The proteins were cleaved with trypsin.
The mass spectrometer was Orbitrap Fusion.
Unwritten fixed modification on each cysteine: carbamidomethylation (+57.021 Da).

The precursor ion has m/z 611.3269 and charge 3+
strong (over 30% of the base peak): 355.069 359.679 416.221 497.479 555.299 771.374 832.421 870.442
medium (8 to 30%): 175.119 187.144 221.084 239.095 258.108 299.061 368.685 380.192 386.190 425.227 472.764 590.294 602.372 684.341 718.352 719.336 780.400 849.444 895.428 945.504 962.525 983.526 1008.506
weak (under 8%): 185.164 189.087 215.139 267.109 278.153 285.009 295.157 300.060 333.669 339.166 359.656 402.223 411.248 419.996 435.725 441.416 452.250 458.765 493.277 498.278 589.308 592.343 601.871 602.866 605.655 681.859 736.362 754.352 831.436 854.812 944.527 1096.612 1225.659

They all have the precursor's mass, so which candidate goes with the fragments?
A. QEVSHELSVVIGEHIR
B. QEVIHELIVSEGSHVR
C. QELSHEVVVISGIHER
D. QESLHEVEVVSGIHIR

B - QEVIHELIVSEGSHVR.

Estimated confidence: 0.99
Peaks accounted for: 771.374 -> y7; 870.442 -> y8; 555.299 -> y5; 416.221 -> b7-H2O^2+; 359.679 -> b6-H2O^2+; 832.421 -> b7-NH3; 684.341 -> y6; 719.336 -> b6-NH3; 945.504 -> b8-NH3; 983.526 -> y9; 849.444 -> b7; 175.119 -> y1; 962.525 -> b8; 590.294 -> b5-NH3; 472.764 -> b8-H2O^2+; 368.685 -> b6^2+; 718.352 -> b6-H2O; 425.227 -> b7^2+; 386.190 -> y7^2+; 258.108 -> b2; 380.192 -> internal-IHE; 1096.612 -> y10; 681.859 -> y12^2+; 333.669 -> y6-H2O^2+; 589.308 -> b5-H2O; 278.153 -> y5^2+; 831.436 -> b7-H2O; 267.109 -> internal-HE; 493.277 -> internal-IHEL; 295.157 -> b5-H2O^2+; 452.250 -> b4-H2O; 605.655 -> precursor-NH3^3+; 498.278 -> y4; 736.362 -> b6; 411.248 -> y3; 339.166 -> b3-H2O; 754.352 -> y7-NH3; 944.527 -> b8-H2O; 435.725 -> y8^2+; 1225.659 -> y11